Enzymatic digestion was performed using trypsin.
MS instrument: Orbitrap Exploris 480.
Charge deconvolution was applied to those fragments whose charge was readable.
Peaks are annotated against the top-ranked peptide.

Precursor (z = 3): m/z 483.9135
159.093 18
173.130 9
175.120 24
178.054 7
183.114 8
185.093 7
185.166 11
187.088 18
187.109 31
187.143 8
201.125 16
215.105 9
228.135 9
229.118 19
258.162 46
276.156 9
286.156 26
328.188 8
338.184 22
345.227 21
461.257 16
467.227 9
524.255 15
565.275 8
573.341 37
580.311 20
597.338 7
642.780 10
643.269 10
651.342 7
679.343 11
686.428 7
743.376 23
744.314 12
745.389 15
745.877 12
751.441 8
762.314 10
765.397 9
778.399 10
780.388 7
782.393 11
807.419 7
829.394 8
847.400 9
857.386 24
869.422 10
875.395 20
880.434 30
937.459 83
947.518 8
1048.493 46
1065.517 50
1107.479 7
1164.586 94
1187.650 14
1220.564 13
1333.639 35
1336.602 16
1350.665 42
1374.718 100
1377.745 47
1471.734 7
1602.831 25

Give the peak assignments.
y1 = 175.120, y2 = 338.184, y3 = 467.227, y4 = 580.311, y5 = 743.376, y6 = 880.434, y7 = 937.459, y8 = 1065.517, y9 = 1164.586, y10 = 1350.665, b2 = 286.156, y8-17 = 1048.493, y8-18^2 = 524.255, y10-17 = 1333.639, a2 = 258.162, int(VQ) = 228.135, W immonium = 159.093

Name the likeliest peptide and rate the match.
VWVQGHYLEYR
Match probability: 99%
Alternative assignments: none close

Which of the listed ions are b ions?
b2.

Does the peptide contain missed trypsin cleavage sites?
There are none.